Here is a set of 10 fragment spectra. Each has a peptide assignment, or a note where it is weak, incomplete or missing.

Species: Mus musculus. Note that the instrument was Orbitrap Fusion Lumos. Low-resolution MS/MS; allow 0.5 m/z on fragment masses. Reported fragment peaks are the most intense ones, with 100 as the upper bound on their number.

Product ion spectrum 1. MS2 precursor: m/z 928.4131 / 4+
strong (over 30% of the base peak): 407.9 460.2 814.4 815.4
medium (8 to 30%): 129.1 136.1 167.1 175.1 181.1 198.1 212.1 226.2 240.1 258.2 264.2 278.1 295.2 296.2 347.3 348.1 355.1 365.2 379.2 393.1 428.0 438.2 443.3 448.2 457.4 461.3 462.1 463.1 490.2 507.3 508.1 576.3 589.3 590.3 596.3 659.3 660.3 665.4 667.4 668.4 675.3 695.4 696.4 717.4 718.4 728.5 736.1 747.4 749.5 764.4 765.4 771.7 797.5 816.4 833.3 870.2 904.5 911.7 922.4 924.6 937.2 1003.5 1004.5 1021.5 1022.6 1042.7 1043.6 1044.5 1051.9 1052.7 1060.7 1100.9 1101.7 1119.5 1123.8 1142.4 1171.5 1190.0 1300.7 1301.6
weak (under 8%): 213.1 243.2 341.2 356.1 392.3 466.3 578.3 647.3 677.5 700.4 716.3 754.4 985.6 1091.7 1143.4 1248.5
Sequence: EKS(+79.97)PPDQSAVPNT(+79.97)PPST(+79.97)PVKLEEDLPQEPTSR
Match confidence: 65%
Other possibilities: EKS(+79.97)PPDQSAVPNT(+79.97)PPS(+79.97)TPVKLEEDLPQEPTSR (confidence 15%); EKSPPDQS(+79.97)AVPNT(+79.97)PPST(+79.97)PVKLEEDLPQEPTSR (confidence 10%)
Same sequence; the site is what is uncertain.
Fragment assignments (first sequence):
m/z 814.4: y7
m/z 460.2: y4
m/z 815.4: y7 isotope
m/z 407.9: y7^2
m/z 1003.5: y17^2 or b9-NH3
m/z 1042.7: y9
m/z 295.2: y5^2
m/z 589.3: y5
m/z 717.4: y6
m/z 1021.5: b10-H3PO4
m/z 1043.6: y9 isotope
m/z 764.4: b7-H3PO4
m/z 240.1: b2-H2O
m/z 461.3: y4 isotope
m/z 1171.5: y10
m/z 1300.7: y11
m/z 1022.6: b10-H3PO4 isotope
m/z 175.1: y1
m/z 443.3: y4-NH3
m/z 258.2: b2
m/z 718.4: y6 isotope
m/z 1119.5: b10
m/z 1301.6: y11 isotope
m/z 922.4: b9-H3PO4
m/z 765.4: b7-H3PO4 isotope
m/z 590.3: y5 isotope
m/z 716.3: b6-H2O
m/z 1248.5: y21^2
m/z 1091.7: y19-H2O^2
m/z 700.4: y6-NH3

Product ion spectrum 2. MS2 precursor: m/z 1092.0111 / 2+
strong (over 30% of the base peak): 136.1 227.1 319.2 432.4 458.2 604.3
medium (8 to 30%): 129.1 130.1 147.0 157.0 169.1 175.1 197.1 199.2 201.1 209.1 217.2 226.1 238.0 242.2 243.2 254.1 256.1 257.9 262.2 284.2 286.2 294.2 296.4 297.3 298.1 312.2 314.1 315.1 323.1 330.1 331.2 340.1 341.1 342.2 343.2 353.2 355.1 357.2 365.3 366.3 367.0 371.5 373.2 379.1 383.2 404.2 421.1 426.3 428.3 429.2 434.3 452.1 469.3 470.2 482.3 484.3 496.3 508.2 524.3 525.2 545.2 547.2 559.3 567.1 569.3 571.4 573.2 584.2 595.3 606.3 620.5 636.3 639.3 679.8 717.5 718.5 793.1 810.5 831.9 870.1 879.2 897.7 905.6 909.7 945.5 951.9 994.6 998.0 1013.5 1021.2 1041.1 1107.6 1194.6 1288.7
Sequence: unassigned

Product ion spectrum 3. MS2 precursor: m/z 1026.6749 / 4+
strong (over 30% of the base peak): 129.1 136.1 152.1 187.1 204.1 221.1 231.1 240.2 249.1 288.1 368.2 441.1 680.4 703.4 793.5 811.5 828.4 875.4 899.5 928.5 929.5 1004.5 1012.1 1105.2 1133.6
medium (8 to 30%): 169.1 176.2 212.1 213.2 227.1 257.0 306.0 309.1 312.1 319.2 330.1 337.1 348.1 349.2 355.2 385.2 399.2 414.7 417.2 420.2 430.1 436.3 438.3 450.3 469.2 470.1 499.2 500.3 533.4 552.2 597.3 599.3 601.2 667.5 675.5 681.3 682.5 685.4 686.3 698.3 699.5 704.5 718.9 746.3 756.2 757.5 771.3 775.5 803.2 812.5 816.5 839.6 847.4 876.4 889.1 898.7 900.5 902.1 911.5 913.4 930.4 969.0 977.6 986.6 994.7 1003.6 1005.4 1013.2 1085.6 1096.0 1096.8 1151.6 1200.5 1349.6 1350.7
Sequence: FTGYQTIQQQS(+79.97)SSETEGEGGNTADASSEEEGDRVEDGK
Match confidence: 35%
Other possibilities: FTGYQTIQQQSS(+79.97)SETEGEGGNTADASSEEEGDRVEDGK (confidence 30%); FTGYQTIQQQSSS(+79.97)ETEGEGGNTADASSEEEGDRVEDGK (confidence 25%)
Same sequence; the site is what is uncertain.
Fragment assignments (first sequence):
m/z 136.1: immonium Y
m/z 204.1: y2
m/z 875.4: y8
m/z 129.1: y1-H2O
m/z 231.1: b2-H2O
m/z 1004.5: y9
m/z 221.1: a2
m/z 703.4: y6
m/z 1105.2: y22^2
m/z 1012.1: y20^2
m/z 249.1: b2
m/z 811.5: b7
m/z 680.4: b6-H2O
m/z 1133.6: y10
m/z 698.3: b6
m/z 319.2: y3
m/z 597.3: b5
m/z 1005.4: y9 isotope
m/z 685.4: y6-H2O
m/z 876.4: y8 isotope
m/z 438.3: y8^2
m/z 704.5: y6 isotope
m/z 847.4: y16^2
m/z 1349.6: y12
m/z 469.2: b4
m/z 1350.7: y12 isotope
m/z 718.9: y13^2
m/z 911.5: a8

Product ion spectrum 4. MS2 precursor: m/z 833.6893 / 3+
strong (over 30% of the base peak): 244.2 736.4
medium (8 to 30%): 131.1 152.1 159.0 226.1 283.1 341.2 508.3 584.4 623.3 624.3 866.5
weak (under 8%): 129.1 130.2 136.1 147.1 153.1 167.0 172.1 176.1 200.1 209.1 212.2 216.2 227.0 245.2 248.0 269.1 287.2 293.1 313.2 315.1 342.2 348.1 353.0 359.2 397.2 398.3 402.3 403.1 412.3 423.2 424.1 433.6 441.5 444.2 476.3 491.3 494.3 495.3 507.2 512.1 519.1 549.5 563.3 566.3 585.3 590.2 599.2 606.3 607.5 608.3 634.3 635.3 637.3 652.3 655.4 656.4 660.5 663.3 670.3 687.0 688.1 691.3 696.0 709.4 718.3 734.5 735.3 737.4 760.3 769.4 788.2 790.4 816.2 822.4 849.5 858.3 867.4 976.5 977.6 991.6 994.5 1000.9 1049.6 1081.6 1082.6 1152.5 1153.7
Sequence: SAQDGNNAS(+79.97)PSHTASQPNAPQDPK
Match confidence: 80%
Other possibilities: SAQDGNNASPS(+79.97)HTASQPNAPQDPK (confidence 10%)
Same sequence; the site is what is uncertain.
Fragment assignments (first sequence):
m/z 244.2: y2
m/z 341.2: y3-H2O
m/z 584.4: y5
m/z 866.5: y8
m/z 131.1: a2
m/z 226.1: y2-H2O
m/z 159.0: b2
m/z 655.4: y6
m/z 867.4: y8 isotope
m/z 147.1: y1
m/z 585.3: y5 isotope
m/z 359.2: y3
m/z 1081.6: y10
m/z 849.5: y8-NH3
m/z 1082.6: y10 isotope
m/z 402.3: b4
m/z 769.4: y7
m/z 1152.5: y11
m/z 287.2: b3
m/z 976.5: y9-H2O
m/z 656.4: y6 isotope
m/z 670.3: b7-NH3
m/z 994.5: y9
m/z 1153.7: y11 isotope

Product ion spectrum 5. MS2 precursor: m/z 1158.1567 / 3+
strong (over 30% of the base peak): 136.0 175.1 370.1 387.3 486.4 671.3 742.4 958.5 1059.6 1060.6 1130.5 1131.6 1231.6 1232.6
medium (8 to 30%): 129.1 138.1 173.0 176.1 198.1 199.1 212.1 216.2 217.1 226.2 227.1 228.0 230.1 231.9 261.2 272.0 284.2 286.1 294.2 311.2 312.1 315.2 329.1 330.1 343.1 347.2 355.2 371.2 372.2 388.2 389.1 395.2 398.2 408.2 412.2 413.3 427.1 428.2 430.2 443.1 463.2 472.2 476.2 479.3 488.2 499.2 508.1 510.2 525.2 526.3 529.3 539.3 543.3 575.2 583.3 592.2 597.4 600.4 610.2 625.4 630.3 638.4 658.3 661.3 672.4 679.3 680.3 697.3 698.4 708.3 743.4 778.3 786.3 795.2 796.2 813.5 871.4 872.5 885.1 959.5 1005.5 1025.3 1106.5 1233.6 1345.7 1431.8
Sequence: unidentified

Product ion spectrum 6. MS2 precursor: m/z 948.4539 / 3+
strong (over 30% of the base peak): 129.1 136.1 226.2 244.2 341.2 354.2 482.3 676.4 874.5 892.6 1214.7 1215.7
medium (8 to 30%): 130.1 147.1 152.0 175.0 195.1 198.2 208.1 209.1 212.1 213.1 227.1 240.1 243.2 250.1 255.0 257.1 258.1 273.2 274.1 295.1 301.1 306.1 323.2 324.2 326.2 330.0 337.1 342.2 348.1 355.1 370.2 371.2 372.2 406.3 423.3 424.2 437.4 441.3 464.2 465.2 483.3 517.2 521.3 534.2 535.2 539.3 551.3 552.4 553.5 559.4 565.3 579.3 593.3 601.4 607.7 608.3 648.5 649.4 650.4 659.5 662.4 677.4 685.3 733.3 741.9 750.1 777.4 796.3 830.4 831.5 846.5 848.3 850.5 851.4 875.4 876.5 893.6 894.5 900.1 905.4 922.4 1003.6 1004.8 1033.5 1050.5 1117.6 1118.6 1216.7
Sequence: not identified

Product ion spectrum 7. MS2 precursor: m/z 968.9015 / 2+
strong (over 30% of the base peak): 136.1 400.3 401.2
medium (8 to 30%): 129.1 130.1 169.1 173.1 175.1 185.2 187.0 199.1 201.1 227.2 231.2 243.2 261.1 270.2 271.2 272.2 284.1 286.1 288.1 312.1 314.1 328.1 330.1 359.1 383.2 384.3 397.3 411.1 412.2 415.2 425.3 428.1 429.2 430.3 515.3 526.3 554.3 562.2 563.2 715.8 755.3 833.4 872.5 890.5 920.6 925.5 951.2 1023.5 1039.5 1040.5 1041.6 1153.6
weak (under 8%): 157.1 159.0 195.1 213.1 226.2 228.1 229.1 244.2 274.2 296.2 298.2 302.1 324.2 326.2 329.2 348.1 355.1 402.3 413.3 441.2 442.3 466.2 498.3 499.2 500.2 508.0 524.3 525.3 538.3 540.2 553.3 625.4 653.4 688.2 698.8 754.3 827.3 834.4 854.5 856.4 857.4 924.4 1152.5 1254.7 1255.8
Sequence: SSLAET(+79.97)LDSTGS(+79.97)LDPQR
Match confidence: 40%
Other possibilities: SSLAET(+79.97)LDS(+79.97)TGSLDPQR (confidence 30%); SSLAET(+79.97)LDST(+79.97)GSLDPQR (confidence 25%)
Same sequence; the site is what is uncertain.
Fragment assignments (first sequence):
m/z 400.3: y3
m/z 175.1: b2 or y1
m/z 270.2: b3-H2O
m/z 1040.5: y9
m/z 288.1: b3
m/z 1041.6: y9 isotope
m/z 359.1: b4
m/z 515.3: y4
m/z 925.5: y16^2
m/z 286.1: y2-NH3
m/z 498.3: y4-NH3

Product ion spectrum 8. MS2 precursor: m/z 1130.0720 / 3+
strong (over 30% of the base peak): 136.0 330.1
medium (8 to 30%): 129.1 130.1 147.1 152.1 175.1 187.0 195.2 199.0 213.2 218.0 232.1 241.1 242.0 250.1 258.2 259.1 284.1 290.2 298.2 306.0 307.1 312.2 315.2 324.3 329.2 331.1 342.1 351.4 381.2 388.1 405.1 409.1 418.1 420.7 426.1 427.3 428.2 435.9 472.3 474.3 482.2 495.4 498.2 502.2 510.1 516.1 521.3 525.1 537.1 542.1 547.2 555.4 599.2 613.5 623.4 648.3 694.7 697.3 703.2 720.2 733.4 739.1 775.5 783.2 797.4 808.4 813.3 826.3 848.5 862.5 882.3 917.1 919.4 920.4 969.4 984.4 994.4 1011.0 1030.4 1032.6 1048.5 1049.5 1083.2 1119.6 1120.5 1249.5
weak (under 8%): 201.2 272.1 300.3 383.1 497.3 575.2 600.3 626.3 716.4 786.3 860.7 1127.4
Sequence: no confident match

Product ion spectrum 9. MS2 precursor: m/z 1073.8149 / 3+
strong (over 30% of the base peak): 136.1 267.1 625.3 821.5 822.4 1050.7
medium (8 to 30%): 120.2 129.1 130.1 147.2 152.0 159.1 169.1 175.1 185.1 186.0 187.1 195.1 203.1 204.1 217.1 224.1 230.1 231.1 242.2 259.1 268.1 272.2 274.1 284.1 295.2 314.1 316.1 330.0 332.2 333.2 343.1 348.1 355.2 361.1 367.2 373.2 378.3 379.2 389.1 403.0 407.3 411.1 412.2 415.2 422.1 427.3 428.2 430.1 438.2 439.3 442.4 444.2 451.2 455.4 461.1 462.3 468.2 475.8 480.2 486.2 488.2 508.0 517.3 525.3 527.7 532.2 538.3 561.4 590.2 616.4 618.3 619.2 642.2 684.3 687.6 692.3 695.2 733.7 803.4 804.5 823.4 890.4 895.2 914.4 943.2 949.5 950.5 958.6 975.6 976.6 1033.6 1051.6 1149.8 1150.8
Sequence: none found

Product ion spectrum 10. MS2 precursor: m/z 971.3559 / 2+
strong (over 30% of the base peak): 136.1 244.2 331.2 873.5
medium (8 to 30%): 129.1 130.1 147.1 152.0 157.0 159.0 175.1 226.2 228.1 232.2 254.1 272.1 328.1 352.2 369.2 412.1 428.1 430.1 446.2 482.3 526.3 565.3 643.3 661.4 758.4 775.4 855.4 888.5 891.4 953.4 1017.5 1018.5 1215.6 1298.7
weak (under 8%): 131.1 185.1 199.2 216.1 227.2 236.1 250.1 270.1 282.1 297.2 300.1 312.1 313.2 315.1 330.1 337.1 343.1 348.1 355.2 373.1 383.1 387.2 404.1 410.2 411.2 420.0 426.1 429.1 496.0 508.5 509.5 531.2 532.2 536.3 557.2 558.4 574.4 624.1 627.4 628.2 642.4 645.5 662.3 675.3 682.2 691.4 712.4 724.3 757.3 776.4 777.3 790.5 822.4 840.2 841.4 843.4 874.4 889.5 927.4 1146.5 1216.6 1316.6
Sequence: SAS(+79.97)SDTS(+79.97)EELNSQDSPK
Match confidence: 40%
Other possibilities: SASS(+79.97)DTS(+79.97)EELNSQDSPK (confidence 25%); SAS(+79.97)SDT(+79.97)SEELNSQDSPK (confidence 15%); SASS(+79.97)DT(+79.97)SEELNSQDSPK (confidence 10%)
Same sequence; the site is what is uncertain.
Fragment assignments (first sequence):
m/z 244.2: y2
m/z 331.2: y3
m/z 775.4: y7
m/z 661.4: y6
m/z 1017.5: y9
m/z 888.5: y8
m/z 446.2: y4
m/z 129.1: y1-H2O
m/z 430.1: b5-H3PO4
m/z 228.1: b3-H3PO4
m/z 1215.6: y11-H3PO4
m/z 428.1: y4-H2O
m/z 226.2: y2-H2O
m/z 147.1: y1
m/z 159.0: b2
m/z 643.3: y6-H2O
m/z 758.4: y7-NH3
m/z 1018.5: y9 isotope
m/z 574.4: y5
m/z 776.4: y7 isotope
m/z 1216.6: y11-H3PO4 isotope
m/z 557.2: y5-NH3
m/z 662.3: y6 isotope
m/z 1146.5: y10
m/z 889.5: y8 isotope
m/z 315.1: b4-H3PO4
m/z 1316.6: y12-H3PO4
m/z 757.3: y7-H2O
m/z 531.2: b6-H3PO4